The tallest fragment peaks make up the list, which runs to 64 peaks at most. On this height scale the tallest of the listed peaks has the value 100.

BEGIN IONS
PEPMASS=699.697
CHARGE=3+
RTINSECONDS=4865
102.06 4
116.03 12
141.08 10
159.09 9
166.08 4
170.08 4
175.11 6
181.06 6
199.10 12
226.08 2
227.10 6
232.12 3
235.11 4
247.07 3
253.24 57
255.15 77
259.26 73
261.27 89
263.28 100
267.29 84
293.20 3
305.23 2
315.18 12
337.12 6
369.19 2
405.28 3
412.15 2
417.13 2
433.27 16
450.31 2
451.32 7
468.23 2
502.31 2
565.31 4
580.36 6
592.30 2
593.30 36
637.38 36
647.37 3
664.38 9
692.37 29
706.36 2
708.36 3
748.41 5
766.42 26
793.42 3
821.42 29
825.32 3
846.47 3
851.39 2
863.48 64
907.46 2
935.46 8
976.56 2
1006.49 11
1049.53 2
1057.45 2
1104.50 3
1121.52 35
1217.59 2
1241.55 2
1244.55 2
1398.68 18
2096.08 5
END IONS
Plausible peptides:
1. (tmtpro)-QC(cam)VENADLPEGEK(tmtpro) | 99%
Mods: a TMTpro tag on the N-terminus, carbamidomethylation on C2 and a TMTpro tag on K13
Chemical formula: C76[13C]14H147N19[15N]4O31S
Calculated mass: 2096.0705 Da
Bonds covered: 12 of 12
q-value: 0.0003
Precursor neutral mass: 2096.069 Da
Order not fixed by the main ion series: none
Marked peaks: immonium E = 102.06; a1 = 405.28; b1 = 433.27; y1 = 451.32; a2 = 565.31; y2 = 580.36; b2 = 593.30; y3 = 637.38; a3 = 664.38; b3 = 692.37; y4-H2O = 748.41; y4 = 766.42; a4 = 793.42; b4 = 821.42; y5 = 863.48; a5 = 907.46; b5 = 935.46; y6 = 976.56; b6 = 1006.49; b7-NH3 = 1104.50; b7 = 1121.52

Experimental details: This one is from Cricetulus griseus. Sample details: run type: fraction series; strain: CHO-K1 GS; material: cells; extract: tryptic peptides, high pH reversed-phase fraction; fraction: fraction 1. The peptides come from proteins digested with trypsin. Acquisition instrument: timsTOF Pro.